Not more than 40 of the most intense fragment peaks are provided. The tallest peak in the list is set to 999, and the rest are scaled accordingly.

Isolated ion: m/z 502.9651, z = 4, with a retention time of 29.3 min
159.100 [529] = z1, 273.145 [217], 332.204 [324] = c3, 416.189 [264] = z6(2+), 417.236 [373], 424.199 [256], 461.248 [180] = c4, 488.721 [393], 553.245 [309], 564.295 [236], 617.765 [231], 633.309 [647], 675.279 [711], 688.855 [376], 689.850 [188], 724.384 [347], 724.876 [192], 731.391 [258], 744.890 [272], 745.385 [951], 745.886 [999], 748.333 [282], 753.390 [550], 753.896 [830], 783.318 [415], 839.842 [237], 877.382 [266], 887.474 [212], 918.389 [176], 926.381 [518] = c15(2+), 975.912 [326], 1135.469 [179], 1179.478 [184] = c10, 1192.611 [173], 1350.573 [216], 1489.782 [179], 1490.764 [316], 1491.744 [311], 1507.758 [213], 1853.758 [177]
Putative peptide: SARESEDEEEEEEERR, probability 90%
Mods: none
Elemental formula: C76H121N25O39
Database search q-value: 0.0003
Source protein: Transmembrane protein 132E (Tmem132e, Q6IEE6)
Residues: 566-581
Taxon: Mus musculus
Precursor neutral mass: 2007.831 Da

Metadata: The origin of the sample is Mus musculus. The sample: run type: fraction series; strain: C57BL/6; material: cerebellum; extract: synaptosome fraction; treatment: DSSO cross-linking; fraction: SCX fraction 19. Protease for the digest: trypsin. Run on LTQ Orbitrap Elite, fragmented with ETD.